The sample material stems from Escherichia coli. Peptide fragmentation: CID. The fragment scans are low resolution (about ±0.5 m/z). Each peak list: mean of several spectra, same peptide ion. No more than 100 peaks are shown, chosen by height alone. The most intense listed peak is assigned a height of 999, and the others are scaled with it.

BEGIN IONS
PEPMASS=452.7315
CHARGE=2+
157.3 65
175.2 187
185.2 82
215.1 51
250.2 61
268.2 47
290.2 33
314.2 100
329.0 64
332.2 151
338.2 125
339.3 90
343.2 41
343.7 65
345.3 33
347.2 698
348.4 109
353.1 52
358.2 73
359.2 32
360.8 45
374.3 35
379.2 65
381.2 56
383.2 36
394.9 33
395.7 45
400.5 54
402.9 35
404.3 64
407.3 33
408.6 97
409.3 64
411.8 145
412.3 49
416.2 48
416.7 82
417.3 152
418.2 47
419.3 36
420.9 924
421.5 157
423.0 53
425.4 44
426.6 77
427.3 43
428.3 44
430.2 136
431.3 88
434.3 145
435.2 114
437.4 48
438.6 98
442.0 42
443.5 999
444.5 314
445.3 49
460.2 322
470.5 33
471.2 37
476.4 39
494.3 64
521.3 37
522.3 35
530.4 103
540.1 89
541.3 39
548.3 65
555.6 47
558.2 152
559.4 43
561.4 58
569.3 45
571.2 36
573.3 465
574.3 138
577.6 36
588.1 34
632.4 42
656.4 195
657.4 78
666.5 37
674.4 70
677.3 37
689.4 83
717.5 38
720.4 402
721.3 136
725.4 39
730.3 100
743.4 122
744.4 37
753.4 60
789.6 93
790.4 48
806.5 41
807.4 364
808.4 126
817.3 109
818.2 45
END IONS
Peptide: PSM[Oxidation]LLGDR (99%)
Mods: oxidation on M3
Peaks accounted for: 175.2 y1, 185.2 b2, 290.2 y2, 314.2 b3-H2O, 332.2 b3, 347.2 y3, 427.3 b4-H2O, 443.5 parent-H2O 2+, 460.2 y4, 558.2 b5, 573.3 y5, 574.3 y5 iso1, 720.4 y6, 721.3 y6 iso1, 730.3 b7, 807.4 y7, 808.4 y7 iso1